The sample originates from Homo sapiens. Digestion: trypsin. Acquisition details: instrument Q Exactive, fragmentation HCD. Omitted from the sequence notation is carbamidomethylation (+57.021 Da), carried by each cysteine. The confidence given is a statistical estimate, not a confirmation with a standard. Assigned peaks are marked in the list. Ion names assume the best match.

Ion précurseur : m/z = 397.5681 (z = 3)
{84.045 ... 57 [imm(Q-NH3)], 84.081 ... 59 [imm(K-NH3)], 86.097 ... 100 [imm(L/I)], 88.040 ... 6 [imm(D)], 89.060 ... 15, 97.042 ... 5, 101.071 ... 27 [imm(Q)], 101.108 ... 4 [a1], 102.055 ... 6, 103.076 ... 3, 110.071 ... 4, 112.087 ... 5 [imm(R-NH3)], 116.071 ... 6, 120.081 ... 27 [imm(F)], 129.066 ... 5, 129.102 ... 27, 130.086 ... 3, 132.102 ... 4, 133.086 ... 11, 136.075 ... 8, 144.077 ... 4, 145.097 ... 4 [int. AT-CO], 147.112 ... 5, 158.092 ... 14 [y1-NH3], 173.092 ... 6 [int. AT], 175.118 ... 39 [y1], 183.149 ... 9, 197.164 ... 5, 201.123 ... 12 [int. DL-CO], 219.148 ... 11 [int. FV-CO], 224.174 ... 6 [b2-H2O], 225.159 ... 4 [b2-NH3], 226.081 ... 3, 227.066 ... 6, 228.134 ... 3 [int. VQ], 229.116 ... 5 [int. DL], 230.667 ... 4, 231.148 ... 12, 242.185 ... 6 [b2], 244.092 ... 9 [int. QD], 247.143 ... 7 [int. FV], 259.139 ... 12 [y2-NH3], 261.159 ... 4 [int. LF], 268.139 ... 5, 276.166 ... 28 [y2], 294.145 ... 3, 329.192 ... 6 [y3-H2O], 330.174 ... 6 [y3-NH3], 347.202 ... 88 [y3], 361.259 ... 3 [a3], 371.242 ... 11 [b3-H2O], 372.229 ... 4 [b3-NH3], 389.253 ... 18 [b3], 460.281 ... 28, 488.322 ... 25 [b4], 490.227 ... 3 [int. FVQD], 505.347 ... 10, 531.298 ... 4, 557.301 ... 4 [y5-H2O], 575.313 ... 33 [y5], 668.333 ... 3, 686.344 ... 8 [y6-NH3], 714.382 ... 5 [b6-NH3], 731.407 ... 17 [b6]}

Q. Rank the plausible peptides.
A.
  KLFVQDLATR: 0.99

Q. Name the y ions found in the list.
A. y1, y2, y3 and y5.